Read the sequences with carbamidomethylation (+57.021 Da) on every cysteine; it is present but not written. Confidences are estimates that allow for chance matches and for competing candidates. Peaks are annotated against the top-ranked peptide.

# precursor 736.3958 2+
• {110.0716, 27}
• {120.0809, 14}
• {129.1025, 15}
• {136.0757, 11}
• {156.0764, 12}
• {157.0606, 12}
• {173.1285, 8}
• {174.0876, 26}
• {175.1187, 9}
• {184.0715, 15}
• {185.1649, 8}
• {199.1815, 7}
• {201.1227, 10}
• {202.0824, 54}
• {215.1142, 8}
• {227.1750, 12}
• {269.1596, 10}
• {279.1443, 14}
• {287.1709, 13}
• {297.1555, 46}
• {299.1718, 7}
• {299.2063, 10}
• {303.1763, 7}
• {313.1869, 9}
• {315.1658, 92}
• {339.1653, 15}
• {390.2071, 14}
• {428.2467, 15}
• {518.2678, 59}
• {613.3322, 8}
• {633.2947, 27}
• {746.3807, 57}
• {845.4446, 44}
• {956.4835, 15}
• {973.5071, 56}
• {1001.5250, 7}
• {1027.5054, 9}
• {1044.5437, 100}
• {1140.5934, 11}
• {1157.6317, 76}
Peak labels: nothing assigned
Putative peptide: unknown

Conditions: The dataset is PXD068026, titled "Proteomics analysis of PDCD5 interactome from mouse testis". This sample is of Mus musculus origin. Sample details: material: testis; genotype: wild type; extract: PDCD5 immunoprecipitate. Enzyme: trypsin. Acquisition instrument: Q Exactive Plus. Fragment m/z values are singly charged equivalents where a charge could be assigned, and as recorded otherwise.